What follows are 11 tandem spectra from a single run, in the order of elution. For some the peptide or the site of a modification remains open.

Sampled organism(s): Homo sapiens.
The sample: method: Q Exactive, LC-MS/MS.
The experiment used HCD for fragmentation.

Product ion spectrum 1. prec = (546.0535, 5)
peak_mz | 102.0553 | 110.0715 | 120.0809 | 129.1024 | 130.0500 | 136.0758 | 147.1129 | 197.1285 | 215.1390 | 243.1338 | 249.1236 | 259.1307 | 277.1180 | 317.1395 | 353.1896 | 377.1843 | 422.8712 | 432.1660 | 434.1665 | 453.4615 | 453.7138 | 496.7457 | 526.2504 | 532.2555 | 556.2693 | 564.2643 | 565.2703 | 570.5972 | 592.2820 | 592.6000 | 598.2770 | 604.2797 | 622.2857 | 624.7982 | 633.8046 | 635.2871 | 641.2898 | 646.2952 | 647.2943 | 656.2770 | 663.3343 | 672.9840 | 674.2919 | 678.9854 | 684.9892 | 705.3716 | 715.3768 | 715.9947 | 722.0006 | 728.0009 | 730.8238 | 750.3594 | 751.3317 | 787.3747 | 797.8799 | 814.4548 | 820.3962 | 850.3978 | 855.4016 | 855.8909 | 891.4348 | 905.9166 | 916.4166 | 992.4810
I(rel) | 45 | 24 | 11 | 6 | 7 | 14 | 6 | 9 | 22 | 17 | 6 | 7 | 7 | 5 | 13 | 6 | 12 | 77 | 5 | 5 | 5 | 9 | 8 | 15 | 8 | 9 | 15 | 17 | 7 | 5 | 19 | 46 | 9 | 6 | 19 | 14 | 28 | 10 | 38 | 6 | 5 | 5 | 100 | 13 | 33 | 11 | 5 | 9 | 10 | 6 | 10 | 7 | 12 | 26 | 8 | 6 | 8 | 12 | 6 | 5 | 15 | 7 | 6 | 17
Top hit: RC[Carbamidomethyl]DLELETN[Deamidated]GRDHHTADLC[Carbamidomethyl]REK, probability 99%
Bond coverage: 16 of 21 | Protein's organism: Homo sapiens | Neutral mass: 2725.231 Da
What each peak is: Imm-E 102.0553, Imm-H 110.0715, y1-H2O 129.1024, y1 147.1129, int. LE-CO 215.1390, int. LE 243.1338, y2-NH3 259.1307, b2 317.1395, y5(2+) 353.1896, y9(3+) 377.1843, y10(3+) 422.8712, b3 432.1660, y8(2+) 496.7457, y13(3+) 532.2555, y9-H2O(2+) 556.2693, y9(2+) 565.2703, y14(3+) 570.5972, y4 592.2820, y15(3+) 604.2797, y10-H2O(2+) 624.7982, y10(2+) 633.8046, a5 646.2952, y16(3+) 647.2943, b5-H2O 656.2770, b5 674.2919, y17(3+) 684.9892, y5 705.3716, y18(3+) 728.0009, b12(2+) 730.8238, b6 787.3747, y13(2+) 797.8799, y6 820.3962, y7 891.4348, y15(2+) 905.9166, b7 916.4166, y8 992.4810

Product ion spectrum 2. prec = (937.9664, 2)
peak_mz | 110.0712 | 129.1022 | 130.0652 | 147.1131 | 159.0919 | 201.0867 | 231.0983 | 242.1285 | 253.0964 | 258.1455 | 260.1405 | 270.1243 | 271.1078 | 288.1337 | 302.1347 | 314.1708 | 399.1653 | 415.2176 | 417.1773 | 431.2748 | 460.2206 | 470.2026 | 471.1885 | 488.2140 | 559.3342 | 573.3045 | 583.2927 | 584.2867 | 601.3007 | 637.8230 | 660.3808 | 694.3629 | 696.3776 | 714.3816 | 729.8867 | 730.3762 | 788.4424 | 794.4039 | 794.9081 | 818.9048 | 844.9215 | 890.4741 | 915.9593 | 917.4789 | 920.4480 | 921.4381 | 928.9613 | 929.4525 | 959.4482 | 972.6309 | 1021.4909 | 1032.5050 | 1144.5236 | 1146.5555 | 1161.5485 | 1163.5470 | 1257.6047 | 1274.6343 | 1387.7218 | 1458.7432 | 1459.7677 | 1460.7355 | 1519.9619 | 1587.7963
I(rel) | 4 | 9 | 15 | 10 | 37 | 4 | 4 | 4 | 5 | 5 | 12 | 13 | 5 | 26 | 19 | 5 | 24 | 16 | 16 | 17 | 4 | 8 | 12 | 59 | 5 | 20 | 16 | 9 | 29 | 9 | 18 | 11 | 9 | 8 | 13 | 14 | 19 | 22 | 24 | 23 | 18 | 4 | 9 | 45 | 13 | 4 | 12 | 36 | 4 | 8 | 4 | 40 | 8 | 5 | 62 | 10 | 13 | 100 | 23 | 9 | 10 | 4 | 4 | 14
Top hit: WTEAILEDEQTQRQK, probability 99%
Bond coverage: 13 of 14 | Protein's organism: Homo sapiens | Neutral mass: 1873.918 Da
What each peak is: y1-H2O 129.1022, y1 147.1131, Imm-W 159.0919, int. EA 201.0867, int. TE 231.0983, y2-NH3 258.1455, a2 260.1405, b2-H2O 270.1243, b2 288.1337, int. TEA 302.1347, int. EAI 314.1708, b3-H2O 399.1653, int. TEAI 415.2176, b3 417.1773, y3 431.2748, a4 460.2206, b4-H2O 470.2026, b4 488.2140, y4 559.3342, a5 573.3045, b5-H2O 583.2927, b5 601.3007, y10(2+) 637.8230, y5 660.3808, y11(2+) 694.3629, b6-H2O 696.3776, b6 714.3816, y12(2+) 729.8867, y6 788.4424, y13(2+) 794.4039, y13(2+)+i 794.9081, y14(2+) 844.9215, y7 917.4789, prec-H2O(2+) 928.9613, prec-NH3(2+) 929.4525, y8 1032.5050, y9-NH3 1144.5236, y9 1161.5485, y10-NH3 1257.6047, y10 1274.6343, y11 1387.7218, y12 1458.7432, y13 1587.7963

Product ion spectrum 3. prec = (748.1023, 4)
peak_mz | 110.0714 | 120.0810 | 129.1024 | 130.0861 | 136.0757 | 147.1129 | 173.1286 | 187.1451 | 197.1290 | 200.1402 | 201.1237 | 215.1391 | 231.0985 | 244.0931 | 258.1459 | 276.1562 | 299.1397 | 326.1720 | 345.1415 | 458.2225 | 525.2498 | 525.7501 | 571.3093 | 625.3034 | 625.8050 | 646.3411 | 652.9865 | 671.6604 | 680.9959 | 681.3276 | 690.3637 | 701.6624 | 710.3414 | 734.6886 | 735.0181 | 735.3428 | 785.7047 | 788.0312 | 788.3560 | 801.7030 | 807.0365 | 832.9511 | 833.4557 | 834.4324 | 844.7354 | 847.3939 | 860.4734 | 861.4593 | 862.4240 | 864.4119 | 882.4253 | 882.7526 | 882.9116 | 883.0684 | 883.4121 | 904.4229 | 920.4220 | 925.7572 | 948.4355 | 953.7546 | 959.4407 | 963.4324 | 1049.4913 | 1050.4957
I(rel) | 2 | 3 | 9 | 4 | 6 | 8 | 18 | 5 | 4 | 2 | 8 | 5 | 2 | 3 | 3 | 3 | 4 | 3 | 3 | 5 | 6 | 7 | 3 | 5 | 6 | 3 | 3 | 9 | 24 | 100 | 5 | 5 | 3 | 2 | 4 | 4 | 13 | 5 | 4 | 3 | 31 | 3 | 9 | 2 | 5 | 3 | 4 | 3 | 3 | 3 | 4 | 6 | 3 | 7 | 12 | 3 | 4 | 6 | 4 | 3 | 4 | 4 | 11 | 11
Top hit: ITENIGC[Carbamidomethyl]VMTGM[Oxidation]TADSRSQVQRARYE, probability 50%; else ITENIGC[Carbamidomethyl]VM[Oxidation]TGMTADSRSQVQRARYE, probability 40%
These differ only in where the modification sits.
Protein's organism: Homo sapiens | Neutral mass: 2988.380 Da
What each peak is for the first candidate: Imm-Y 136.0757, a2 187.1451, b2-H2O 197.1290, b2 215.1391, b3-H2O 326.1720, int. TEN 345.1415, b4 458.2225, b5 571.3093, y11(2+) 690.3637, y18(3+) 701.6624, y19(3+) 734.6886, y19(3+)+i 735.0181, y20(3+) 788.0312, b7 788.3560, y21(3+) 807.0365, y22(3+) 844.7354, y23(3+) 882.7526, y24(3+) 925.7572, y25(3+) 959.4407

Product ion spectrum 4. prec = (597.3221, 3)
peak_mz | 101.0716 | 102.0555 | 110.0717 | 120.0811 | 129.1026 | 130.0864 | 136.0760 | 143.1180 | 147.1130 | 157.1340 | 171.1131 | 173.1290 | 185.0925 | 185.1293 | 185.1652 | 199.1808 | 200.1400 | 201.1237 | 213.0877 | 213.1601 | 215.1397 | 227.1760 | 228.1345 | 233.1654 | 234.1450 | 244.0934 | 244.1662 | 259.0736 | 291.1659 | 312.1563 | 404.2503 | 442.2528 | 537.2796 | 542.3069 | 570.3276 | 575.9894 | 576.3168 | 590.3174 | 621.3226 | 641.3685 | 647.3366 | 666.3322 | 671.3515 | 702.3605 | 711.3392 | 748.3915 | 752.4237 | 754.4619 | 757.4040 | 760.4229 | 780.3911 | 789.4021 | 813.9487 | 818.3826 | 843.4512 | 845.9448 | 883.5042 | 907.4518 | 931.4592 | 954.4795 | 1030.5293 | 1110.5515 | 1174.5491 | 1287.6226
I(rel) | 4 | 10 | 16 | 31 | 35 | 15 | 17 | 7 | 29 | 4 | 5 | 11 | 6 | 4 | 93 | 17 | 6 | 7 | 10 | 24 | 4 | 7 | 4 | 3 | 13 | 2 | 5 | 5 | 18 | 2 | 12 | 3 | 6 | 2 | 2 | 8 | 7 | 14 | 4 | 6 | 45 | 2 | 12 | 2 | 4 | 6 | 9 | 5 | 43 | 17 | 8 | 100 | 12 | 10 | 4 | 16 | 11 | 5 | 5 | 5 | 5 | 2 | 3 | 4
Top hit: VISNRAIEM[Oxidation]LGGELGSK, probability 99%
Bond coverage: 13 of 16 | Protein's organism: Homo sapiens | Neutral mass: 1788.944 Da
What each peak is: Imm-E 102.0555, y1-H2O 129.1026, y1-NH3 130.0864, int. LG-CO 143.1180, y1 147.1130, int. AI-CO 157.1340, int. LG 171.1131, int. IS-CO 173.1290, int. AI 185.1293, a2 185.1652, int. IS 201.1237, b2 213.1601, int. LGG 228.1345, y2 234.1450, int. GGE 244.0934, y3 291.1659, y4 404.2503, b8(2+) 442.2528, b5 570.3276, prec-CH4SO(3+) 575.9894, y6 590.3174, b6 641.3685, y7 647.3366, b7 754.4619, y15-CH4SO(2+) 757.4040, y8 760.4229, y15-H2O(2+) 780.3911, y15(2+) 789.4021, y16-CH4SO(2+) 813.9487, y16(2+) 845.9448, b8 883.5042, y9 907.4518, b9 1030.5293

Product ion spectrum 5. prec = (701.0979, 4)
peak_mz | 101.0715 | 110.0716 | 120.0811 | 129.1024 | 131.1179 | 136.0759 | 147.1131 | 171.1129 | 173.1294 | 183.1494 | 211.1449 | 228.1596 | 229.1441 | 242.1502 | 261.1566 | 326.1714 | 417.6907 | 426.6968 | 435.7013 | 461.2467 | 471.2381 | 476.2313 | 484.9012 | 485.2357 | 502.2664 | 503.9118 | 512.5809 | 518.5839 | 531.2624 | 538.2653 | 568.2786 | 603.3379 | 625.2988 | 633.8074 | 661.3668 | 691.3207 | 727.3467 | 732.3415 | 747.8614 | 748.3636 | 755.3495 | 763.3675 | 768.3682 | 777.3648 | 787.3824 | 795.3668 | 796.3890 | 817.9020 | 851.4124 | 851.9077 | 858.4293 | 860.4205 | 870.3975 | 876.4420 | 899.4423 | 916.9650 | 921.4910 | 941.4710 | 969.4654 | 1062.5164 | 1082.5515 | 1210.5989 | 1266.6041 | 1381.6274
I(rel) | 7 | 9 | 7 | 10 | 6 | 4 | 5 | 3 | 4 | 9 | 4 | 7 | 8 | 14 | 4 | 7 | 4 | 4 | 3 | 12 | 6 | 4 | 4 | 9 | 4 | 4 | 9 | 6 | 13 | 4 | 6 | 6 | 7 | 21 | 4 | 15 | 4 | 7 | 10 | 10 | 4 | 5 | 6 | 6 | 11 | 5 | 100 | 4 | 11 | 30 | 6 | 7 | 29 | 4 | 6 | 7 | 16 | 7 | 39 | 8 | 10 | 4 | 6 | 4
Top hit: LTHGESSTGVLQPLDGFGELC[Carbamidomethyl]HRYK, probability 99%
Bond coverage: 13 of 24 | Protein's organism: Homo sapiens | Neutral mass: 2800.362 Da
What each peak is: Imm-Q 101.0715, Imm-H 110.0716, Imm-F 120.0811, y1-H2O 129.1024, Imm-Y 136.0759, y1 147.1131, int. PL-CO 183.1494, int. PL 211.1449, int. LQ 242.1502, int. PLD 326.1714, b9-H2O(2+) 426.6968, b9(2+) 435.7013, b10-H2O(2+) 476.2313, b10(2+) 485.2357, y13(3+) 531.2624, b5 538.2653, y4 603.3379, b6 625.2988, y10(2+) 633.8074, y11(2+) 691.3207, y12(2+) 747.8614, y12(2+)+i 748.3636, y5 763.3675, y13-H2O(2+) 787.3824, b8-H2O 795.3668, y13(2+) 796.3890, y14-H2O(2+) 851.4124, y14-NH3(2+) 851.9077, y14(2+) 860.4205, b9 870.3975, y15(2+) 916.9650, a10 941.4710, b10 969.4654, y8 1062.5164, b11 1082.5515, b12 1210.5989, y10 1266.6041, y11 1381.6274

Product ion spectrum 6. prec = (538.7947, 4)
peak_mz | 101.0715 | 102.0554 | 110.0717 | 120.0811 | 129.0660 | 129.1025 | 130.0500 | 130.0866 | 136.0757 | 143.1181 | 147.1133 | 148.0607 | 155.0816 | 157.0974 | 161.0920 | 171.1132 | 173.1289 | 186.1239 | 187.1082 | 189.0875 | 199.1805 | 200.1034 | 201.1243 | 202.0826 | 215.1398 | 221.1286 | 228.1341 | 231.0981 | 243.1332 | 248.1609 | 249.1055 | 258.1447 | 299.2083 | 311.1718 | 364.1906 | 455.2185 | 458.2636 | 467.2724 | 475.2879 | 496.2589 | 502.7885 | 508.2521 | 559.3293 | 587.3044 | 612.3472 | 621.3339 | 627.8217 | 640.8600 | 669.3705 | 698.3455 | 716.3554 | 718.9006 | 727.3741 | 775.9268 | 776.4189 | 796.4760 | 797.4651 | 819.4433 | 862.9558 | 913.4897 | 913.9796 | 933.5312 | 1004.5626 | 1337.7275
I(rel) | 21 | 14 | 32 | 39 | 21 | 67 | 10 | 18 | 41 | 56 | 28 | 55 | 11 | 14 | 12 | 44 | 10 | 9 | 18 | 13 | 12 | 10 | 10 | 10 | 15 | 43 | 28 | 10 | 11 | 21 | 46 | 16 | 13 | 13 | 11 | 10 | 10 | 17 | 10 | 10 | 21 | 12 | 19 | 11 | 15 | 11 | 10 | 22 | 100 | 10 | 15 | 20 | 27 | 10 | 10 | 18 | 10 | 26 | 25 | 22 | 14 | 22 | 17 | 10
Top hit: VAGVTSSNVGYLAHAIHQVTK, probability 99%
Bond coverage: 17 of 20 | Protein's organism: Homo sapiens | Neutral mass: 2151.150 Da
What each peak is: Imm-Q 101.0715, Imm-H 110.0717, int. AG 129.0660, y1-H2O 129.1025, y1-NH3 130.0866, Imm-Y 136.0757, a2 143.1181, y1 147.1133, int. GV 157.0974, int. TS-CO 161.0920, b2 171.1132, int. VT-CO 173.1289, int. TS 189.0875, int. VT 201.1243, int. SN 202.0826, b3 228.1341, y2 248.1609, int. GVT 258.1447, y4-NH3 458.2636, y8(2+) 467.2724, y4 475.2879, y9(2+) 502.7885, y10(2+) 559.3293, y5 612.3472, y11(2+) 640.8600, y12(2+) 669.3705, b8-H2O 698.3455, b8 716.3554, y13(2+) 718.9006, y14(2+) 775.9268, y7 796.4760, y15(2+) 819.4433, y16(2+) 862.9558, y17(2+) 913.4897, y8 933.5312, y9 1004.5626, y12 1337.7275

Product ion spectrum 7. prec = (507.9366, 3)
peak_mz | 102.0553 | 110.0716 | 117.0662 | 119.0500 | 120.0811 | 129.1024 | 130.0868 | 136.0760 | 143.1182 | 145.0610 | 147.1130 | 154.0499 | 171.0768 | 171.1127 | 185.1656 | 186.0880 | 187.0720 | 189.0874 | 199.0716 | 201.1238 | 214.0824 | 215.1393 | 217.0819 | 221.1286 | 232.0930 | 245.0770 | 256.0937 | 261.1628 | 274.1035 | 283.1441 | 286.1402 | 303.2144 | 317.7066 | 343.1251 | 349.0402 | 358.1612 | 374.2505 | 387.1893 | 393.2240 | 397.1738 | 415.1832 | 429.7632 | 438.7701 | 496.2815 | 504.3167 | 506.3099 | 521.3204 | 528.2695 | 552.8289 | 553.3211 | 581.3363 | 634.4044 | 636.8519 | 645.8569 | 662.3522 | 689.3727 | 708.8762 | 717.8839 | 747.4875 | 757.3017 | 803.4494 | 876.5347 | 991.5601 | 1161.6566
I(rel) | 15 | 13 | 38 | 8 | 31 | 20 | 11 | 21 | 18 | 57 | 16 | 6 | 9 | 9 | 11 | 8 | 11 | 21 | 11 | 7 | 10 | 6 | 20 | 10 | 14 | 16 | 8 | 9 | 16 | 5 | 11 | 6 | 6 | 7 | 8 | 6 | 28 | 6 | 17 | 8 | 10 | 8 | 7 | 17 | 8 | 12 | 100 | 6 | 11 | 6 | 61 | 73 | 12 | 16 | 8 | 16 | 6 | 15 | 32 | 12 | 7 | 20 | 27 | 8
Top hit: SGSEGLDELIFARK, probability 99%
Bond coverage: 13 of 13 | Protein's organism: Homo sapiens | Neutral mass: 1520.788 Da
What each peak is: Imm-E 102.0553, a2 117.0662, Imm-F 120.0811, y1-H2O 129.1024, y1-NH3 130.0868, int. GL-CO 143.1182, b2 145.0610, y1 147.1130, int. GL 171.1127, int. EG 187.0720, int. SE-CO 189.0874, int. SE-H2O 199.0716, b3-H2O 214.0824, int. SE 217.0819, b3 232.0930, int. DE 245.0770, int. GSE-H2O 256.0937, y4(2+) 261.1628, int. GSE 274.1035, int. GLD 286.1402, y2 303.2144, y5(2+) 317.7066, b4-H2O 343.1251, int. LDE 358.1612, y3 374.2505, int. SEGL 387.1893, int. EGLD 415.1832, y7-H2O(2+) 429.7632, y7(2+) 438.7701, y8(2+) 496.2815, y4 521.3204, y9(2+) 552.8289, y10(2+) 581.3363, y5 634.4044, y11-H2O(2+) 636.8519, y11(2+) 645.8569, y12(2+) 689.3727, y13-H2O(2+) 708.8762, y13(2+) 717.8839, y6 747.4875, b8-H2O 757.3017, y7 876.5347, y8 991.5601, y10 1161.6566

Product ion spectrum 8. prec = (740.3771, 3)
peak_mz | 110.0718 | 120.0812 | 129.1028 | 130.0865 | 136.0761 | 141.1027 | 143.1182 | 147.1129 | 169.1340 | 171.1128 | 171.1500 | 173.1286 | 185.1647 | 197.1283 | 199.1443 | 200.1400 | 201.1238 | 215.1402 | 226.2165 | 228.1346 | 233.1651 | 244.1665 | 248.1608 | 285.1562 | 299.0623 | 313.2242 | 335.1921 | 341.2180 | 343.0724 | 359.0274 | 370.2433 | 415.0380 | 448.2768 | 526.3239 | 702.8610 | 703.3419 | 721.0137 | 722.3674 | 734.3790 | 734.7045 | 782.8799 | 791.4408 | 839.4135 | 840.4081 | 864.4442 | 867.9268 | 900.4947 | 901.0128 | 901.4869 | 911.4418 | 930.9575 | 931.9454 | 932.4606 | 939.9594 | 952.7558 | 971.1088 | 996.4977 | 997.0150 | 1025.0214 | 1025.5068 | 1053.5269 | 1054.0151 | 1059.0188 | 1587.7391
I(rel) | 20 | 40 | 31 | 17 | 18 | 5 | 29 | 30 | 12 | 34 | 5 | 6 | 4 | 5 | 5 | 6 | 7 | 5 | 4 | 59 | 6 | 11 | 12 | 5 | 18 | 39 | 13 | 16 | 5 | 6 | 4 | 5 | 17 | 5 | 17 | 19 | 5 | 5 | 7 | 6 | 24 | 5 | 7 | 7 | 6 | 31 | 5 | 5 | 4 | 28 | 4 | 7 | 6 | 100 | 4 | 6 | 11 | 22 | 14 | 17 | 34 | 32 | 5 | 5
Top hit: LGGLGSGIC[Carbamidomethyl]PNRETLMDLSTK, probability 99%
Bond coverage: 13 of 20 | Protein's organism: Homo sapiens | Neutral mass: 2218.109 Da
What each peak is: y1-H2O 129.1028, y1-NH3 130.0865, a2 143.1182, y1 147.1129, b2 171.1128, int. LS-CO 173.1286, int. TL-H2O 197.1283, a3 200.1400, int. LS 201.1238, int. TL 215.1402, b3 228.1346, y2 248.1608, int. GGLG 285.1562, a4 313.2242, y3 335.1921, b4 341.2180, y4 448.2768, y12(2+) 702.8610, prec-H2O(3+) 734.3790, prec-NH3(3+) 734.7045, y13(2+) 782.8799, y14(2+) 839.4135, y15(2+) 867.9268, y16(2+) 911.4418, y17-H2O(2+) 930.9575, y17(2+) 939.9594, y18(2+) 996.4977, y20(2+) 1053.5269

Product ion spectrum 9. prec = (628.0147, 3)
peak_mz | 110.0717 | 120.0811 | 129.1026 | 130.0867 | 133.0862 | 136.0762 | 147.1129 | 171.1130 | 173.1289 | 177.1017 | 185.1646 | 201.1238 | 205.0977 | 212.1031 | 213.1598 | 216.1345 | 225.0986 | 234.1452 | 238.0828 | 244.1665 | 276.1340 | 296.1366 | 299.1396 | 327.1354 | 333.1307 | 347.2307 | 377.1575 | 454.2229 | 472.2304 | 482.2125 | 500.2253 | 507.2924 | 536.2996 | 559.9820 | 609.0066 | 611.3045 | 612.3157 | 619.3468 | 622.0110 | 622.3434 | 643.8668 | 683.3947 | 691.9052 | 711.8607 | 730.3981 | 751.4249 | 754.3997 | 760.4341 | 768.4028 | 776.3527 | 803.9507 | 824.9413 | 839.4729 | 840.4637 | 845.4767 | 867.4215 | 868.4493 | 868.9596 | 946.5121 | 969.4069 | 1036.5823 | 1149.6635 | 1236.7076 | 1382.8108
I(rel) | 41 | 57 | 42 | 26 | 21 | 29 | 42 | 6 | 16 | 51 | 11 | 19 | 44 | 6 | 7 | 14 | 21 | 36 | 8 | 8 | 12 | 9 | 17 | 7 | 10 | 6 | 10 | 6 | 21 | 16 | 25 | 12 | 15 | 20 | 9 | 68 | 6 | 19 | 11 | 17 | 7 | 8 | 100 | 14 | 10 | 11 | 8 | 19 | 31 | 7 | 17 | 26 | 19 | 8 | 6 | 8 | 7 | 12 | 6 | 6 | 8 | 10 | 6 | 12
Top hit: GFASHPNEELLRALISK, probability 99%
Bond coverage: 11 of 16 | Protein's organism: Homo sapiens | Neutral mass: 1881.022 Da
What each peak is: Imm-H 110.0717, Imm-F 120.0811, y1-H2O 129.1026, y1-NH3 130.0867, y1 147.1129, int. IS-CO 173.1289, a2 177.1017, int. IS 201.1238, b2 205.0977, int. PN 212.1031, y2-H2O 216.1345, int. SH 225.0986, y2 234.1452, b3 276.1340, int. ASH 296.1366, b6(2+) 299.1396, y3 347.2307, a5 472.2304, b5-H2O 482.2125, b5 500.2253, y14(3+) 536.2996, y15(3+) 559.9820, y16(3+) 609.0066, prec-H2O(3+) 622.0110, prec-H2O(3+)+i 622.3434, y12-NH3(2+) 683.3947, y12(2+) 691.9052, b13(2+) 711.8607, y13-H2O(2+) 751.4249, y13(2+) 760.4341, b14(2+) 768.4028, y14(2+) 803.9507, b15(2+) 824.9413, y15(2+) 839.4729, b9 969.4069, y12 1382.8108

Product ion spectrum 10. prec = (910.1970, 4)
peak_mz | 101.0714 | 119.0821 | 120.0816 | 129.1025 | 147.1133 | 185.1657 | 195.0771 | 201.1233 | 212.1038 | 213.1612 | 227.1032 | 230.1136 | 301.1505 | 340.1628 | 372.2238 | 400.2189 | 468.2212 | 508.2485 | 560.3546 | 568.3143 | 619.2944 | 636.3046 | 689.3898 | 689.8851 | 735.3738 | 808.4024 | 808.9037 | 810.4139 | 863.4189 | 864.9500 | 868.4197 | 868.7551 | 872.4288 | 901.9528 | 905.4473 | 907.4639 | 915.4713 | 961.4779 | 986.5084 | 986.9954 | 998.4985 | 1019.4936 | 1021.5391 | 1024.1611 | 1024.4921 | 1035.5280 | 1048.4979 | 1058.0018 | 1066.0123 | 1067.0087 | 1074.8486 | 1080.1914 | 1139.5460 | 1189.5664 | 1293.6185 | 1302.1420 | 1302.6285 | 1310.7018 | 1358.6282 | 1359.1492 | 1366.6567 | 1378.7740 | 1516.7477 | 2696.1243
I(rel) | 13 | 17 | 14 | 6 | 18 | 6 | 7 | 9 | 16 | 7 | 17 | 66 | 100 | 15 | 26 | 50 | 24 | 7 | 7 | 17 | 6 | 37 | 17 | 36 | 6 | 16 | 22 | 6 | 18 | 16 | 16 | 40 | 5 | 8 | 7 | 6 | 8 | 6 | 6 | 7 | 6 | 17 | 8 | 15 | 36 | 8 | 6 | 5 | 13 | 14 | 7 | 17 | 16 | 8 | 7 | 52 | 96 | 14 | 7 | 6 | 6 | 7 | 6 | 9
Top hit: TQAVPAPNQQPEVFC[Carbamidomethyl]NQIFINNEWHDAVSRK, probability 90%
Bond coverage: 12 of 30 | Protein's organism: Homo sapiens | Neutral mass: 3636.759 Da
What each peak is: Imm-Q 101.0714, Imm-F 120.0816, y1-H2O 129.1025, y1 147.1133, b2-H2O 212.1038, int. PE 227.1032, b2 230.1136, b3 301.1505, int. PNQ 340.1628, a4 372.2238, b4 400.2189, int. PNQQ 468.2212, int. PAPNQ 508.2485, y5 560.3546, b6 568.3143, y13(2+) 808.4024, y13(2+)+i 808.9037, y14(2+) 864.9500, y21(3+) 868.4197, y21(3+)+i 868.7551, b9 907.4639, y25(3+) 1024.1611, y25(3+)+i 1024.4921, b10 1035.5280, y17(2+) 1066.0123, y27(3+) 1080.1914, y18(2+) 1139.5460, y21-NH3(2+) 1293.6185, y21(2+) 1302.1420

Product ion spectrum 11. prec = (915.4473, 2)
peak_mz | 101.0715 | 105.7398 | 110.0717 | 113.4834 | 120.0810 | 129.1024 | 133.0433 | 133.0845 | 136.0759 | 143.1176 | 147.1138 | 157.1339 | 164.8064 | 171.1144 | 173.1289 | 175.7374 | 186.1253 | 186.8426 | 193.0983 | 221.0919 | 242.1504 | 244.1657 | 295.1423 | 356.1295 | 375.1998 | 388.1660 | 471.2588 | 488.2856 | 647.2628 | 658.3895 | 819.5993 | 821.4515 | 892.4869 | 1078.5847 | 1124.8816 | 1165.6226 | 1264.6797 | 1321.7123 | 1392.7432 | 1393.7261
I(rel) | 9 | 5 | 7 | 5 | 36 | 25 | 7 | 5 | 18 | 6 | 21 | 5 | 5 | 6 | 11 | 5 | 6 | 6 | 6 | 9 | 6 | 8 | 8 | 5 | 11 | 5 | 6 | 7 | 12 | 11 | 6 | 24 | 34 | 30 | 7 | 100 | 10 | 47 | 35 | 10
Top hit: GYGC[Carbamidomethyl]AGVSSVAYGLLARE, probability 99%
Bond coverage: 11 of 17 | Protein's organism: Homo sapiens | Neutral mass: 1828.880 Da
What each peak is: Imm-C(cam) 133.0433, Imm-Y 136.0759, int. VA-CO 143.1176, int. VA 171.1144, a2 193.0983, b2 221.0919, y3 375.1998, int. C[Carbamidomethyl]AGV 388.1660, y4-NH3 471.2588, y4 488.2856, b7-H2O 647.2628, y6 658.3895, y7 821.4515, y8 892.4869, y10 1078.5847, y11 1165.6226, y12 1264.6797, y13 1321.7123, y14 1392.7432